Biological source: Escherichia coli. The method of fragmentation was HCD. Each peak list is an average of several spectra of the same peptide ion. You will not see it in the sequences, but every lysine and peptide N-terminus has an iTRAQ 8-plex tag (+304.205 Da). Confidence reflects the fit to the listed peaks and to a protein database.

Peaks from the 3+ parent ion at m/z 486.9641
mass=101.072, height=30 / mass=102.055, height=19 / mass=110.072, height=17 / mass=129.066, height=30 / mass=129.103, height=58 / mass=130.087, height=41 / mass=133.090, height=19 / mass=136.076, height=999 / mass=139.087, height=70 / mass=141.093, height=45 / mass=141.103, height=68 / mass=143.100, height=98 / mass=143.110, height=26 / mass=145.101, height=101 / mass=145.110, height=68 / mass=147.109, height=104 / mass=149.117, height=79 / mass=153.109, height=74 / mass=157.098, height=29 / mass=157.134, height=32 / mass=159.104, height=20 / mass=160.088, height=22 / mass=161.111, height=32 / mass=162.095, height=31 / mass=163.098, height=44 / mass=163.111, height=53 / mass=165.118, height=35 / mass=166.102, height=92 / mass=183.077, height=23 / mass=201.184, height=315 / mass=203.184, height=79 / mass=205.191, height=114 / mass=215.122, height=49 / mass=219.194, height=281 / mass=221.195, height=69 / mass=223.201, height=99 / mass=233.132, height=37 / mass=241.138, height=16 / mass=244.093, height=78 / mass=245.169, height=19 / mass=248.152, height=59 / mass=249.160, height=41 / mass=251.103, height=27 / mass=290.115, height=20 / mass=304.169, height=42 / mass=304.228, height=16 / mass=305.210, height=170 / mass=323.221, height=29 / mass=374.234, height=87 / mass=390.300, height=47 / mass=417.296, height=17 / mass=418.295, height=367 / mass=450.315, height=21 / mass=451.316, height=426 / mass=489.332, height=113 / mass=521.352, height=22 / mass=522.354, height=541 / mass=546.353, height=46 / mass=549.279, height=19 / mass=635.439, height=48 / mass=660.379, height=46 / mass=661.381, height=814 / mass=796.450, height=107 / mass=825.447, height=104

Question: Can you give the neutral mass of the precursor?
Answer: The m/z less the proton mass (1.00728), all multiplied by 3, is 1457.870 Da.

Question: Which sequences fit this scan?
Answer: {"IAGDYIAK": "high"}

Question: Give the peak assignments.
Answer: 101.072 internal-AG-CO; 129.066 internal-AG; 136.076 imm(Y); 244.093 internal-AGD; 305.210 whole tag; 390.300 a1; 418.295 b1; 451.316 y1; 489.332 b2; 522.354 y2; 546.353 b3; 635.439 y3; 661.381 b4

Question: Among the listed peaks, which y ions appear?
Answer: y1, y2 and y3.

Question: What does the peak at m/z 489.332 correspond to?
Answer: The peak at m/z 489.332 comes from b2, that is, the first 2 residues (IA), charge 1+.

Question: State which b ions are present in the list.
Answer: b1, b2, b3 and b4.